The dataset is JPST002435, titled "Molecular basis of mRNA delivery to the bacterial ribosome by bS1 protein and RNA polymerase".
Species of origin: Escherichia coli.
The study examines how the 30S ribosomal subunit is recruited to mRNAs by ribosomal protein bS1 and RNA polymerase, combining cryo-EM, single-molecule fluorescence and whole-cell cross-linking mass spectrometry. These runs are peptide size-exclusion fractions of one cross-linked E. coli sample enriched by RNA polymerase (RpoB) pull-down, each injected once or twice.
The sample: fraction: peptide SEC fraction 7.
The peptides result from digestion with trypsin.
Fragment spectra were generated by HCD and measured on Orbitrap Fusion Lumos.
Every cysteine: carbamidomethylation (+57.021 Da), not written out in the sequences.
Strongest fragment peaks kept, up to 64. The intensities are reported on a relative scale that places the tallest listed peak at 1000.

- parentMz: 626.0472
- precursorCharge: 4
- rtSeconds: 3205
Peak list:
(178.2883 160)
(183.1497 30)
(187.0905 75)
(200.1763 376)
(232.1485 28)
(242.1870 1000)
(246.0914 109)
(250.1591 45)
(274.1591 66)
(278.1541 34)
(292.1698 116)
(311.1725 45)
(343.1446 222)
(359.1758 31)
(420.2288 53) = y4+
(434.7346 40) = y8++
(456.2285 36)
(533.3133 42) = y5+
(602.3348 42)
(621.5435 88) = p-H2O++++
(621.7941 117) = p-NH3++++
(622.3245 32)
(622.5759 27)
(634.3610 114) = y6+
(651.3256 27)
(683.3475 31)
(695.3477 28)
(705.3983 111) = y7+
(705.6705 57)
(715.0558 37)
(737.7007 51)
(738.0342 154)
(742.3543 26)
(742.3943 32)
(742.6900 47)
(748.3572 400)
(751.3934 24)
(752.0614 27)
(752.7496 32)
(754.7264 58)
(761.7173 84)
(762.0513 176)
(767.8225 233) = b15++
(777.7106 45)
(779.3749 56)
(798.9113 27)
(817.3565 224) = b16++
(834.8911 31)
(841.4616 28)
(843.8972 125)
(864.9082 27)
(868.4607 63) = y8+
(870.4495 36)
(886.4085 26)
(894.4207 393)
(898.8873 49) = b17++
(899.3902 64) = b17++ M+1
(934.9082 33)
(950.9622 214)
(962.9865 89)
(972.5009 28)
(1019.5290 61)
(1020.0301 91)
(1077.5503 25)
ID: ANGIEHSNAHDAMADVYATIAMAK
Reliability: 90%
Calculated mass: 2500.1475 Da
Error: +4.9 ppm
Explained intensity: 19%
Bonds covered: 6 of 23
Protein's organism: Escherichia coli
Precursor neutral mass: 2500.160 Da